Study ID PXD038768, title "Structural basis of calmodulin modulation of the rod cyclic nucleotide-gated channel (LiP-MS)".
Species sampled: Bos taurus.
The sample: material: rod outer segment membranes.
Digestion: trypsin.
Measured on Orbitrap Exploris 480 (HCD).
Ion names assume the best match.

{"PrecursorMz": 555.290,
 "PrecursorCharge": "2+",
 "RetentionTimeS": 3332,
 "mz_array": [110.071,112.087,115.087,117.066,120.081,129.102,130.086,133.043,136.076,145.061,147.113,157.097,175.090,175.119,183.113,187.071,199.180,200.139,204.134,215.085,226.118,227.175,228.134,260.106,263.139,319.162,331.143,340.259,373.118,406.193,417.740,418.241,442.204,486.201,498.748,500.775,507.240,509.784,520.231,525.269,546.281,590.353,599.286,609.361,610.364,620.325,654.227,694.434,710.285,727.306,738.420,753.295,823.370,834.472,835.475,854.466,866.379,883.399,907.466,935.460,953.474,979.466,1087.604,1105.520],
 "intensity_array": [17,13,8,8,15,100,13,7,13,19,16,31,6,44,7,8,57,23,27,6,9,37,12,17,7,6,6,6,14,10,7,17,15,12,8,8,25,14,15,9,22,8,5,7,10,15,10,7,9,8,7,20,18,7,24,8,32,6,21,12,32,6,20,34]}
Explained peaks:
y1 +R	175.119
y4 +GC[Carbamidomethyl]Q	520.231
y7 +IVE[Cation:Na]	883.399
y7(2+)	442.204
y8(2+) +I	498.748
b2 +LI	227.175
b3 +I	340.259
b5 +VE[Cation:Na]	590.353
b8 +GC[Carbamidomethyl]Q	935.460
y5-17	654.227
y6-17	753.295
y7-17	866.379
y8-17	979.466
a2	199.180
a8	907.466
parent-18(2+)	546.281
Imm-R-17	112.087
Imm-C(cam)	133.043
Candidates, best first:
1) LIIVEGC[Carbamidomethyl]QR and a sodium ion in place of a proton (+21.982 Da), position not fixed by the fragments, 90%
Neutral mass: 1108.565 Da